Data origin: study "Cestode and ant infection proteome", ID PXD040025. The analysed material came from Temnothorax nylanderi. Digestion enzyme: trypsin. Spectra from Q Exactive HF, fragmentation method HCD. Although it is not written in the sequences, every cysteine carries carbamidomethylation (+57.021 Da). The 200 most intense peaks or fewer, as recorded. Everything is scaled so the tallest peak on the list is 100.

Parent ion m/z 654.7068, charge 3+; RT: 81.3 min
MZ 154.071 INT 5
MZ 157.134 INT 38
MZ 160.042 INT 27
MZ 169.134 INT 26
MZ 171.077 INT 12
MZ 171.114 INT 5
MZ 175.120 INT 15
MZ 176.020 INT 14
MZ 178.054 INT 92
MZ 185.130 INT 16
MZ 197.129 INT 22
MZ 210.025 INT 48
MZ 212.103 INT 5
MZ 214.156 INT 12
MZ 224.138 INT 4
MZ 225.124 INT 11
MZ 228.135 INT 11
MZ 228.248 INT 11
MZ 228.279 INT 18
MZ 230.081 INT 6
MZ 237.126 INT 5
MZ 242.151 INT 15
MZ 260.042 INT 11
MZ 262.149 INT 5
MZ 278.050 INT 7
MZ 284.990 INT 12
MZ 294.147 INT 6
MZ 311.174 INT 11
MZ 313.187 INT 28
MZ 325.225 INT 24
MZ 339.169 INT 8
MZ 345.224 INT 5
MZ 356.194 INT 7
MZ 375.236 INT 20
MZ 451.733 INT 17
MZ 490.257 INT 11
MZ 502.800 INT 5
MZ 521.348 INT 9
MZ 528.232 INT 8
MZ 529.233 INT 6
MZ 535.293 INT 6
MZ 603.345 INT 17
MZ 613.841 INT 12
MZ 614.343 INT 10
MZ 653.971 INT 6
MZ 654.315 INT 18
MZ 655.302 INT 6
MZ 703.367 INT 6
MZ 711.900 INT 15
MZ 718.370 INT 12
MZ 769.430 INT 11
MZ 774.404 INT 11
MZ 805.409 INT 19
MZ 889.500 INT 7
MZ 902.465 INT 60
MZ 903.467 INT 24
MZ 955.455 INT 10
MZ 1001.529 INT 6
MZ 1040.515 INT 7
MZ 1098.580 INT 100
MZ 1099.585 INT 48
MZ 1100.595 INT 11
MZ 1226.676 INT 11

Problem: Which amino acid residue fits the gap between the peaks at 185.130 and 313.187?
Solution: The observed gap, 128.057, agrees with the residue mass of glutamine (Q), 128.059.

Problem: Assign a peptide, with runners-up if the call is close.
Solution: ALQLNPVKPVPSDIDISR 0.99

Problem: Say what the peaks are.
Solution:
- 157.134: a2
- 169.134: internal PV-CO
- 175.120: y1
- 185.130: b2
- 197.129: internal PV
- 212.103: internal NP
- 214.156: internal LQ-CO
- 228.135: internal LN
- 237.126: y4-NH3^2+
- 242.151: internal LQ
- 262.149: y2
- 311.174: internal NPV
- 313.187: b3
- 325.225: internal PVK
- 356.194: internal QLN
- 375.236: y3
- 451.733: y8^2+
- 490.257: y4
- 521.348: internal PVKPV
- 528.232: internal PSDID
- 529.233: internal PSDID iso1
- 603.345: y5
- 613.841: y11^2+
- 614.343: y11^2+ iso1
- 711.900: y13^2+
- 718.370: y6
- 805.409: y7
- 889.500: y16^2+
- 902.465: y8
- 903.467: y8 iso1
- 1001.529: y9
- 1098.580: y10
- 1099.585: y10 iso1
- 1100.595: y10 iso2
- 1226.676: y11

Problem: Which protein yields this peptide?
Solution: C-1-tetrahydrofolate synthase, cytoplasmic (LOC112468081, A0A6J1RD58, Temnothorax curvispinosus), residues 167 to 184 (other genes whose proteins hold it: 1).

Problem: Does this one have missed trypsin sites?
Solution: Zero.